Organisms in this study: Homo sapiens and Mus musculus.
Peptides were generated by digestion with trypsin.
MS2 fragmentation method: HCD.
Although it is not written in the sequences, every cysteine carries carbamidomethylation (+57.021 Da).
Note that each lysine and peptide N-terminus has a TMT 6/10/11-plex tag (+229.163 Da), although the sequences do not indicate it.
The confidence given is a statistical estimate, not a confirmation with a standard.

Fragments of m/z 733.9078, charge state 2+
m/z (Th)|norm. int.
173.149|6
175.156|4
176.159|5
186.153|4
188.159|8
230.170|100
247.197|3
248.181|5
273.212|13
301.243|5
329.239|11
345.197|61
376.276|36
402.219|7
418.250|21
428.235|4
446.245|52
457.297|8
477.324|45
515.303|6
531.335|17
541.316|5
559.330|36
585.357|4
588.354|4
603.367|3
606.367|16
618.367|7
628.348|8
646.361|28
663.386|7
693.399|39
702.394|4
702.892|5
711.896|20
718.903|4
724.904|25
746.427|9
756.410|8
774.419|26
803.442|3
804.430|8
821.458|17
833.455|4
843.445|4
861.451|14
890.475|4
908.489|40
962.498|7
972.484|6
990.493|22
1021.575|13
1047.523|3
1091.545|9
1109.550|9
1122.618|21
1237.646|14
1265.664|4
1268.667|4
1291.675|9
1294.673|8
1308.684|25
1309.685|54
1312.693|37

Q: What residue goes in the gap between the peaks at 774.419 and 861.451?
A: The interval measures 87.032 and matches serine (S), residue mass 87.032.

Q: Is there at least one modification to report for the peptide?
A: No.

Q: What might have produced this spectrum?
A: {"DTLSQSETK": 0.99}

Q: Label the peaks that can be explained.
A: 230.17 [whole tag], 345.20 [b1], 376.28 [y1], 418.25 [a2], 428.24 [b2-18], 446.25 [b2], 477.32 [y2], 531.34 [a3], 541.32 [b3-18], 559.33 [b3], 588.35 [y3-18], 606.37 [y3], 618.37 [a4], 628.35 [b4-18], 646.36 [b4], 693.40 [y4], 724.90 [prec-18^2], 746.43 [a5], 756.41 [b5-18], 774.42 [b5], 803.44 [y5-18], 804.43 [y5-17], 821.46 [y5], 833.46 [a6], 843.45 [b6-18], 861.45 [b6], 890.48 [y6-18], 908.49 [y6], 962.50 [a7], 972.48 [b7-18], 990.49 [b7], 1021.58 [y7], 1091.55 [b8], 1122.62 [y8]